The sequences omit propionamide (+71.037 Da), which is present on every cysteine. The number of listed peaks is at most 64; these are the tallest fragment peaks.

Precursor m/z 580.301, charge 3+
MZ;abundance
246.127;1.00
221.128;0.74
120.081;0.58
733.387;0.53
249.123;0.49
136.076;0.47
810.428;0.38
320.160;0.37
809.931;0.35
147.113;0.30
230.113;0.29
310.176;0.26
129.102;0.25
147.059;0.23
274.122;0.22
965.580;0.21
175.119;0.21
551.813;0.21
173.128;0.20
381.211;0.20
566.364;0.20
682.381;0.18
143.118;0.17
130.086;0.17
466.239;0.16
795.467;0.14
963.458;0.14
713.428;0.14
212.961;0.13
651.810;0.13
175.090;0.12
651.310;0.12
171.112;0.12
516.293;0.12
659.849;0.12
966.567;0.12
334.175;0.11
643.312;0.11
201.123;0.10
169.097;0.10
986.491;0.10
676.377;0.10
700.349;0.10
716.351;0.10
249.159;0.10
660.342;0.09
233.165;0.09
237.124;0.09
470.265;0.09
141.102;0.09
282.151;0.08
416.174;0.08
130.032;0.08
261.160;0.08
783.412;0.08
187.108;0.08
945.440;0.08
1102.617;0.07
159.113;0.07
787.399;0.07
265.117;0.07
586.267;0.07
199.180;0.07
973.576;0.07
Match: CVFSEHGLLTTVAYK [firm, 99%]
Formula: C79H123N19O23S; Theoretical neutral mass: 1737.8760 Da; Matched intensity: 49%; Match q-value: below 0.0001
Annotation: 120.081 [Imm-F], 129.102 [y1-H2O], 130.086 [y1-NH3], 136.076 [Imm-Y], 143.118 [GL-CO internal], 147.059 [a1], 147.113 [y1], 171.112 [GL internal], 173.128 [TV-CO internal], 201.123 [TV internal], 246.127 [a2], 274.122 [b2], 310.176 [y2], 334.175 [VFS internal], 381.211 [y3], 416.174 [b7++], 551.813 [y10++], 659.849 [y12++], 682.381 [y6], 733.387 [y13++], 795.467 [y7], 965.580 [y9], 1102.617 [y10]

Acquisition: Sample origin: Bos taurus. Recorded for this sample: strain: German Holstein; material: kidney cortex and medulla; medium: total mixed ration, 15% crude protein. Digestion: trypsin. Run on Q Exactive HF.